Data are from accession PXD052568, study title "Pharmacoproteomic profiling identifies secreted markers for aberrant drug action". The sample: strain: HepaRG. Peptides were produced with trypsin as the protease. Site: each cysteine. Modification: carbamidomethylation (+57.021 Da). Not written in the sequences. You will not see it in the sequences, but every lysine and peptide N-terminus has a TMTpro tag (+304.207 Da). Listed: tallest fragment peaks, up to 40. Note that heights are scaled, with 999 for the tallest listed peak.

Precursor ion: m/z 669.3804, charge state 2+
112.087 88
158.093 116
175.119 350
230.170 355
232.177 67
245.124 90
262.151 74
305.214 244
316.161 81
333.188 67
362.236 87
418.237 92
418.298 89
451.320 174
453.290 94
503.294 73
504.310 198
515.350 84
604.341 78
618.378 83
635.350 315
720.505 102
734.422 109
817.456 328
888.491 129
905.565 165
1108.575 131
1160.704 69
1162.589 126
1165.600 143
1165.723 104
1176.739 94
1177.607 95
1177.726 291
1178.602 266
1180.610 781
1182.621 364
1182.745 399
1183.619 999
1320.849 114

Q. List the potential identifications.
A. GAAMVTAVASR
How sure: very high
Could also be: none close

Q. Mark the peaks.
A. 112.087 immonium R-NH3, 158.093 y1-NH3, 175.119 y1, 245.124 y2-NH3, 262.151 y2, 305.214 whole tag, 316.161 y3-NH3, 333.188 y3, 362.236 b1, 503.294 y5, 504.310 b3, 604.341 y6, 635.350 b4, 734.422 b5, 817.456 b6-H2O, 888.491 b7-H2O

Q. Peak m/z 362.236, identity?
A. That peak, m/z 362.236, is b1: the first residue (G), charge 1+.

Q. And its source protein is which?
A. Hexokinase HKDC1 (HKDC1, Q2TB90), residues 452 to 462.

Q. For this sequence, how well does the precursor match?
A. Since the calculated m/z is 669.3802, the error works out to +0.4 ppm.

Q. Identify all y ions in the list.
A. y1, y2, y3, y5 and y6.